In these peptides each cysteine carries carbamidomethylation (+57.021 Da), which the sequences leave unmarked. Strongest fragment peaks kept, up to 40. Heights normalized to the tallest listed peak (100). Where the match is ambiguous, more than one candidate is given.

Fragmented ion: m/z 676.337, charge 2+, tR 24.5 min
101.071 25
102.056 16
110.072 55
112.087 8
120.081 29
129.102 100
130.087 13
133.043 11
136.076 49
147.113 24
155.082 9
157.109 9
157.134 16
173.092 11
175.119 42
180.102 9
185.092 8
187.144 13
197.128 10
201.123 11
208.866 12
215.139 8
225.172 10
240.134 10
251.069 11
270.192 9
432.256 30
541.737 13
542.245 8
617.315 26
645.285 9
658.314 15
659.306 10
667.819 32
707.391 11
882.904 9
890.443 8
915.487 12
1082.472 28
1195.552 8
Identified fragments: y1 at 175.119, y4 at 645.285, y9 at 1082.472, y9^2 at 541.737, y10 at 1195.552, b2 at 270.192, b7 at 707.391, y1-H2O at 157.109, precursor-NH3^2 at 667.819, immonium E at 102.056, immonium R-NH3 at 112.087, immonium F at 120.081, immonium C(cam) at 133.043, immonium Y at 136.076
Likeliest peptide: RIPGGPEFCYR (confidence 90%)
Mods: only the fixed ones
Calculated monoisotopic mass: 1350.6503 Da
Explained intensity: 37%
Bond coverage: 4 of 10
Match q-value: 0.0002
Neutral mass: 1350.659 Da
Residues the ladder does not order: P3-E7, F8-Y10

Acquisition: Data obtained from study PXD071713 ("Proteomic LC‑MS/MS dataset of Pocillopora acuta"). The sample comes from Pocillopora acuta. Sample conditions: material: whole larvae (pool of 10); time: planula larva. The protease used was trypsin. Acquisition: HCD on Q Exactive HF.